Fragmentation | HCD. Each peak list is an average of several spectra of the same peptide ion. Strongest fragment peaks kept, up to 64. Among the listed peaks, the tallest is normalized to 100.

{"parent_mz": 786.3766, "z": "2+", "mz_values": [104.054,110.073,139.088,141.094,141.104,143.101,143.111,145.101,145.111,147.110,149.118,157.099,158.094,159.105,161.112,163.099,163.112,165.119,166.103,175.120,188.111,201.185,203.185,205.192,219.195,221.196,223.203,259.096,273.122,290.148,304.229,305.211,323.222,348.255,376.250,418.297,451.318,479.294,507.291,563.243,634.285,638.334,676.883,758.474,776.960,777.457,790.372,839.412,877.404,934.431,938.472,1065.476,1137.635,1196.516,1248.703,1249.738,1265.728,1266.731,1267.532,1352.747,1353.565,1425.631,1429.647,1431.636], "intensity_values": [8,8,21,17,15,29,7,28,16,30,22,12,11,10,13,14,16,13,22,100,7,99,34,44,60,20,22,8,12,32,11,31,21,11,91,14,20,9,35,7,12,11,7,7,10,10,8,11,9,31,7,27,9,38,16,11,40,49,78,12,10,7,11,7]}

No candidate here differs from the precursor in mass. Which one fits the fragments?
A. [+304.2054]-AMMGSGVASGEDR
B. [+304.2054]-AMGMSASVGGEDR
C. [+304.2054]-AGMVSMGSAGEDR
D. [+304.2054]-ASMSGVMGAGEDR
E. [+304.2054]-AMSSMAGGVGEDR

The answer is A. b and y ions matched in the spectrum: 14 for A, 8 for B, 6 for C, 4 for D and 6 for E.

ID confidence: 99%
Marked peaks: 175.12 -> y1 | 290.15 -> y2 | 563.24 -> y5 | 634.29 -> y6 | 790.37 -> y8 | 877.40 -> y9 | 934.43 -> y10 | 1065.48 -> y11 | 1196.52 -> y12 | 376.25 -> b1 | 507.29 -> b2 | 638.33 -> b3 | 839.41 -> b6 | 938.47 -> b7 | 158.09 -> y1-NH3 | 273.12 -> y2-NH3 | 348.26 -> a1 | 479.29 -> a2 | 104.05 -> imm. M | 305.21 -> whole tag